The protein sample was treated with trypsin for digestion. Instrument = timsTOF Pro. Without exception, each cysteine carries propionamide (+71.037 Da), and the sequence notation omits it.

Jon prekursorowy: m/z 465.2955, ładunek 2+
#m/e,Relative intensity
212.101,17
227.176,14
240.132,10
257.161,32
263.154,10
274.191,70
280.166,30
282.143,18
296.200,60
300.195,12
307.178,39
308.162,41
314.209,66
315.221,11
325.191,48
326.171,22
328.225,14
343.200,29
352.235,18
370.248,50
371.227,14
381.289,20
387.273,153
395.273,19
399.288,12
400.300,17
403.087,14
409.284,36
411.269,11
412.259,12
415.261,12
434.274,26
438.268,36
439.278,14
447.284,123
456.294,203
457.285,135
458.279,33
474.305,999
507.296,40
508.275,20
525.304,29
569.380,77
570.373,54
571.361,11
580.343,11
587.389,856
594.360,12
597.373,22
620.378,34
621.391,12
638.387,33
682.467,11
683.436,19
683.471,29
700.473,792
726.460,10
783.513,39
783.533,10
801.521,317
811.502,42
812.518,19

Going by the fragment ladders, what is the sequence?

Neutral precursor mass: 928.576 Da, from m/z 465.2955 at charge 2+.

y ladder as read from the C-terminus, with water plus a proton (19.018) as the base:
y2 274.191: +255.173 = a gap that may be R + V (this step gives no order)
y3 387.273: +113.082 = L/I
y4 474.305: +87.032 = S
y5 587.389: +113.084 = L/I
y6 700.473: +113.084 = L/I
y7 801.521: +101.048 = T
Between the last y ion and the whole peptide (MH+): 128.06 = Q

What the steps support is QTLLSL<gap 255.173>; they leave the rest open. I and L are not distinguished.

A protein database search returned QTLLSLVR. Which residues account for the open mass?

255.173 Da is VR, whose residues add up to 255.170.
The whole peptide comes to 928.571 Da, against 928.576 measured.

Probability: 0.99
Annotation:
474.31,y4
587.39,y5
700.47,y6
801.52,y7
456.29,precursor-H2O(2+)
387.27,y3
457.29,y4-NH3
569.38,y5-H2O
274.19,y2
314.21,internal-LLS
296.20,internal-LLS-H2O
370.25,y3-NH3
325.19,b3-H2O
783.51,y7-H2O
438.27,b4-H2O
638.39,b6-H2O
257.16,y2-NH3
343.20,b3
525.30,b5-H2O
326.17,b3-NH3
212.10,b2-H2O
328.23,internal-TLL
227.18,internal-LL
300.20,internal-SLV
682.47,y6-H2O